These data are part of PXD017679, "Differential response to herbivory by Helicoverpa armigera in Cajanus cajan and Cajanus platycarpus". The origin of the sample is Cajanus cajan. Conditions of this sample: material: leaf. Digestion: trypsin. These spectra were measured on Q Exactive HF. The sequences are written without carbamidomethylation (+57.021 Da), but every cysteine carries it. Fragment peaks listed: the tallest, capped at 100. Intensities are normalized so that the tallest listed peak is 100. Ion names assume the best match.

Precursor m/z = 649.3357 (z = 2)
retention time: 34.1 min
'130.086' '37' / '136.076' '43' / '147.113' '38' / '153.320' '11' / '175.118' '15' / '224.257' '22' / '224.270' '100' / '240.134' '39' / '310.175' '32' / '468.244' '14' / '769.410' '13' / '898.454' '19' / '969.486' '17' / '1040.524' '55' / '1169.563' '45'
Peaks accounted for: 147.11 y1 +K; 310.18 y2 +Y; 468.24 y4 +SA; 769.41 y7 +STL; 898.45 y8 +E; 969.49 y9 +A; 1040.52 y10 +A; 1169.56 y11 +E; 130.09 y1-NH3; 240.13 b2-H2O; 136.08 imm. Y
Matches:
* KEAAESTLSAYK (99%)
Molecular formula: C56H92N14O21 | Theoretical neutral mass: 1296.6561 Da | Precursor error: +0.5 ppm | Intensity explained: 70% | Bond coverage: 8 of 11 | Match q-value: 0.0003 | Residues whose order the peaks leave open: S6-L8, S9-A10